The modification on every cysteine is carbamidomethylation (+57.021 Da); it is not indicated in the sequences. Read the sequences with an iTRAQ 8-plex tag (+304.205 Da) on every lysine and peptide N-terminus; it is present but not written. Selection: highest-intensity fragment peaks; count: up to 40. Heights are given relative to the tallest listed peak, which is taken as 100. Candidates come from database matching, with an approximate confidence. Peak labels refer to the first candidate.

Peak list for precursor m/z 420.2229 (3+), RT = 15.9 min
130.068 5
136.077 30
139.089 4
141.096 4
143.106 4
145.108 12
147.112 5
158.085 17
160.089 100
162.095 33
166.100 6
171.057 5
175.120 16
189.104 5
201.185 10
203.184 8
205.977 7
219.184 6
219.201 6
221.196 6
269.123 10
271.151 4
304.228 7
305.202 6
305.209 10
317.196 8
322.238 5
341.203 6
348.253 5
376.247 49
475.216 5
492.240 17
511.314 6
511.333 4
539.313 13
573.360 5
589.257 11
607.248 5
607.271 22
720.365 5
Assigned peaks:
y1 175.120
y4 492.240
y5 607.271
y6 720.365
b1 376.247
b2 539.313
y4-NH3 475.216
y5-H2O 589.257
a1 348.253
a2 511.314
Imm-Y 136.077
Candidates:
- AYLDSTER, almost certain, 99%
Mods: only the fixed ones | Molecular formula: C47[13C]7H87N14[15N]O19 | Calculated mass: 1257.6508 Da | Precursor error: -3.1 ppm | Bonds covered: 5 of 7 | Source protein: Cullin-5 (Cul5, Q9D5V5) | Protein positions: 205-212 | Observed mass: 1257.647 Da | Stretches of unproven order: S5-E7

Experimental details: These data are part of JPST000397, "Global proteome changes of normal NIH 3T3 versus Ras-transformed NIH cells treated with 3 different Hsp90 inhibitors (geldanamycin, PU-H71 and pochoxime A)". Organism of origin: Mus musculus. Recorded for this sample: material: cultured fibroblast cells; time: 24 h treatment; medium: DMEM with 10% fetal bovine serum; mixed in run: normal NIH-3T3 and Ras-transformed NIH-3T3 cells treated with vehicle (DMSO), geldanamycin, PU-H71 or pochoxime A. The protease here was trypsin. Mass spectrometer used: TripleTOF 5600.